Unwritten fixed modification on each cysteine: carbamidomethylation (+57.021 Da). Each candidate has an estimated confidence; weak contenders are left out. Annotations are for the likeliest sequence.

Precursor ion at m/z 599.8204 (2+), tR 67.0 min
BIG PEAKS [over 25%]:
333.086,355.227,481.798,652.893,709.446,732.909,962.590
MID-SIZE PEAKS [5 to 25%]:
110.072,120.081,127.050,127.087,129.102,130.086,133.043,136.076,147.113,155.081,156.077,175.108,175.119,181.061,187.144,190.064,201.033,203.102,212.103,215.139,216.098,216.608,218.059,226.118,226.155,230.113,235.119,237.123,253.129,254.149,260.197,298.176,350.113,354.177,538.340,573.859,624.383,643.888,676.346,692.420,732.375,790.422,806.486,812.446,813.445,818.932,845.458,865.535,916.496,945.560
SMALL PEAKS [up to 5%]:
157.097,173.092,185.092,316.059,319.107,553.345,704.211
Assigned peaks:
m/z 127.087: a(2)
m/z 129.102: y(1)-H2O
m/z 130.086: y(1)-NH3
m/z 147.113: y(1)
m/z 155.081: b(2)
m/z 260.197: y(2)
m/z 354.177: b(4)
m/z 732.375: y(6)
m/z 845.458: y(7)
m/z 916.496: y(8)
First choice: GPQAIDELDLK, 0.90
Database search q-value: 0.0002 | Organism: Phaffia rhodozyma | Precursor neutral mass: 1197.626 Da | Stretches of unproven order: G1-P2, D6-D9
Apparently also in the isolation window: CGDCGTALPGVPALRPR, 3+, precursor 599.63. Ions: y(1) 175.119, b(2) 218.059, b(3) 333.086, y(6) 709.446, y(8) 865.535, y(9) 962.590

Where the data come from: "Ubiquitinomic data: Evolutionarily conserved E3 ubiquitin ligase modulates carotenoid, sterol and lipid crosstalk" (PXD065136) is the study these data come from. The material is from Phaffia rhodozyma. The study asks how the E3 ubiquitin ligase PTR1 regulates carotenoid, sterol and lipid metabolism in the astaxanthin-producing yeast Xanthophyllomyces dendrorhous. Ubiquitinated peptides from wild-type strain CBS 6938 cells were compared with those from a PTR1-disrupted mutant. The sample: strain: CBS 6938; genotype: wild type; material: cells; time: 12 h culture; extract: K-ε-GG ubiquitin remnant peptide enrichment. Proteolysis: trypsin. Fragmentation was carried out by HCD, with Q Exactive HF-X as the instrument.